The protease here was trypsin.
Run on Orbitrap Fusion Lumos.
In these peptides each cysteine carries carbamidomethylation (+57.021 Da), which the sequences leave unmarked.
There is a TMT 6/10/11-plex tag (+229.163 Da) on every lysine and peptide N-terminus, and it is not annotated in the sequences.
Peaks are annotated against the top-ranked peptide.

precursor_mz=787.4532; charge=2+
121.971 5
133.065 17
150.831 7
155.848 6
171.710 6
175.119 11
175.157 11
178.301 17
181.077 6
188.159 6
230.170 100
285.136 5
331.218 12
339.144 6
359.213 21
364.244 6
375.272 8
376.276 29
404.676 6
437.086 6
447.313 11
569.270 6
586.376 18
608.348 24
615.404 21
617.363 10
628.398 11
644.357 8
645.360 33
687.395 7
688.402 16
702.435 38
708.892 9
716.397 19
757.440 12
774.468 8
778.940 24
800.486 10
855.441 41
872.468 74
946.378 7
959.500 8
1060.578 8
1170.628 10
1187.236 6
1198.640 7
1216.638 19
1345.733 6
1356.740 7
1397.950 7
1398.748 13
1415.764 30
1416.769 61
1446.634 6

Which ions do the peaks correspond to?
ion	m/z
whole tag	230.170
b5	872.468
b5-NH3	855.441
y5	702.435
y1	376.276
prec-NH3^2	778.940
y9^2	608.348
y4	615.404
b1	359.213
b4	757.440
a1	331.218
b3	628.398
y2	447.313
b6	959.500

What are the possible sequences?
ELREDSPAAK
Match probability: 99%

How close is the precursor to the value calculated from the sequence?
The error is +2.6 ppm, given a calculated m/z of 787.4511.

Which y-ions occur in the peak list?
y1, y2, y4, y5 and y9.